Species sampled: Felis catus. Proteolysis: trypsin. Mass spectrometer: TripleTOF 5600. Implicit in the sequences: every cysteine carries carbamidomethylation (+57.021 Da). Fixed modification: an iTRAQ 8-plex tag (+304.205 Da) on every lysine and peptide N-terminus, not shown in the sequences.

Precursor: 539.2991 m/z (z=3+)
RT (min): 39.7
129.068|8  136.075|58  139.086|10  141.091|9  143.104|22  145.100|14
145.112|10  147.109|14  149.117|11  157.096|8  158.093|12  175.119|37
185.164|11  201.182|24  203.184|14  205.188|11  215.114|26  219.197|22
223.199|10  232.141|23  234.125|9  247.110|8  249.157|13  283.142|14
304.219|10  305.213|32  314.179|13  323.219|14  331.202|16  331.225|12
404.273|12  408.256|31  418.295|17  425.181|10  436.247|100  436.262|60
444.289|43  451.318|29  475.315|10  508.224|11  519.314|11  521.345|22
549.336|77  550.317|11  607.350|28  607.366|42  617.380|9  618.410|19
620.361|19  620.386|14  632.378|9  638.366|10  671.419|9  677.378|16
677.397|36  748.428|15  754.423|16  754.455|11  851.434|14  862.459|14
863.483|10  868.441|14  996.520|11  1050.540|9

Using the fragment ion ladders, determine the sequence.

The 3+ precursor ion, m/z 539.2991, has neutral mass 1614.875 Da.

y series read C-terminus first; origin at water plus a proton (19.018):
y1 175.119: +156.101 = R
y2 232.141: +57.022 = G
y4 444.289: +212.148 = tentatively L/I + V, order unknown
y5 607.350: +163.061 = Y
y6 754.423: +147.073 = F
y 996.520: +242.097 = tentatively N + Q, order unknown
Intact peptide (MH+) less the final y ion: 619.36 = an unread stretch

From the N-terminus, the b series, with one proton (1.007) as its origin:
b1 436.247: +435.240 = M with the terminal +304.21
b2 549.336: +113.089 = L/I
b3 620.386: +71.050 = A
b4 677.397: +57.011 = G
b5 748.428: +71.031 = A
b6 862.459: +114.031 = N

Sequence with mass gaps: MLAGANFY<212.148>GR. Mass does not tell L from I, so L stands for either.

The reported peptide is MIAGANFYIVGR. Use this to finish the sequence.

212.148 Da is IV, whose residues add up to 212.152.
Peptide mass: 1614.886 Da (calculated).

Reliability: confident, 99%
Assignments:
136.08,immonium Y
157.10,int. VG
158.09,y1-NH3
175.12,y1
215.11,y2-NH3
232.14,y2
305.21,tag ion
314.18,y3-NH3
408.26,a1
425.18,int. NFY
436.25,b1
444.29,y4
521.35,a2
549.34,b2
607.35,y5
620.39,b3
677.40,b4
748.43,b5
754.42,y6
851.43,y7-NH3
862.46,b6
996.52,y9
1050.54,y10-NH3